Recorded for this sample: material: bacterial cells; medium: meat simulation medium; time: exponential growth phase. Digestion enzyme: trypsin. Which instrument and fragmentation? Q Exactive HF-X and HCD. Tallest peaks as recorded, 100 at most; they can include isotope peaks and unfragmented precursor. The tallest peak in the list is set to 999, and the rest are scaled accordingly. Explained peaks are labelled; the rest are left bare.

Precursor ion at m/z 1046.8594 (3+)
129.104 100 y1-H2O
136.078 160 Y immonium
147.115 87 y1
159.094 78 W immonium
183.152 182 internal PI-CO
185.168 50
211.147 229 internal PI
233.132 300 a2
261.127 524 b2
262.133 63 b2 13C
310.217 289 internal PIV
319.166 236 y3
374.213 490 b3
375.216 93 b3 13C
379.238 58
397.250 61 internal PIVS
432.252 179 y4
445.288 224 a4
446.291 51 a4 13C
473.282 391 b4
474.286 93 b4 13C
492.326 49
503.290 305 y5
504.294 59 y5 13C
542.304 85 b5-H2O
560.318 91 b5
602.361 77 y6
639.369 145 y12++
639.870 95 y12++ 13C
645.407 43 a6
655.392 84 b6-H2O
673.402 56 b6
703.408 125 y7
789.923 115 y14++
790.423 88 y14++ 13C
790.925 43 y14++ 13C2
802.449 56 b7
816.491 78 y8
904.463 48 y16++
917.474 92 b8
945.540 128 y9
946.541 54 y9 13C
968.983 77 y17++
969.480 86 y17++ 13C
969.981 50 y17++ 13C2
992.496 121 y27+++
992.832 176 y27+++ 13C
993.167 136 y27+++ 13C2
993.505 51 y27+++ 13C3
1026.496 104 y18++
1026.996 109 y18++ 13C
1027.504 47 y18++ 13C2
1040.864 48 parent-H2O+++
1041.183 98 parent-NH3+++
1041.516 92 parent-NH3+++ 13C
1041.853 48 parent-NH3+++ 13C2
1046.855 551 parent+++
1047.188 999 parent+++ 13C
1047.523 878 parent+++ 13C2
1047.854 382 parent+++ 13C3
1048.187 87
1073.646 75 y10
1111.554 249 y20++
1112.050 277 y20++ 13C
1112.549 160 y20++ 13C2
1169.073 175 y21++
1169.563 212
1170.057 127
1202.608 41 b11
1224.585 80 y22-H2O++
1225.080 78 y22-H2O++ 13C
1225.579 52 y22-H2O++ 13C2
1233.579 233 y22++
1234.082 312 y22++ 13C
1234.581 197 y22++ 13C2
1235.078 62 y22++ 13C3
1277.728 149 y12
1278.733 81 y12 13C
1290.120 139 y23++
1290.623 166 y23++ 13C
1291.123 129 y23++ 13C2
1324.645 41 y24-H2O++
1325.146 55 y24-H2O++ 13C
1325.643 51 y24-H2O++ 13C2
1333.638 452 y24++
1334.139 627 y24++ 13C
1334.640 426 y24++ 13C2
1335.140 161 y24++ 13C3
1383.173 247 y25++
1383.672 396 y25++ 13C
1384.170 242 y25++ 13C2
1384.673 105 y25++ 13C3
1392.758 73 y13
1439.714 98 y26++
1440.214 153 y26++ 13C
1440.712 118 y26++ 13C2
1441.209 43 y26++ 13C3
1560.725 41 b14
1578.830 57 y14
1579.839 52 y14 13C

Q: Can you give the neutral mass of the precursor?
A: Mass (neutral) 3137.556 Da, computed as (m/z − 1.00728) × 3.

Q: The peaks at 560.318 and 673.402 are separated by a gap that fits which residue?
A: Subtraction gives 113.084, which matches the residue mass of leucine or isoleucine (L/I) (113.084).

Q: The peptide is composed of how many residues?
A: The peptide has 28 residues.

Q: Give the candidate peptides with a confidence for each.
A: YPIVSIEDGLDENDWDGFKELTVALGDK
Match confidence: 99%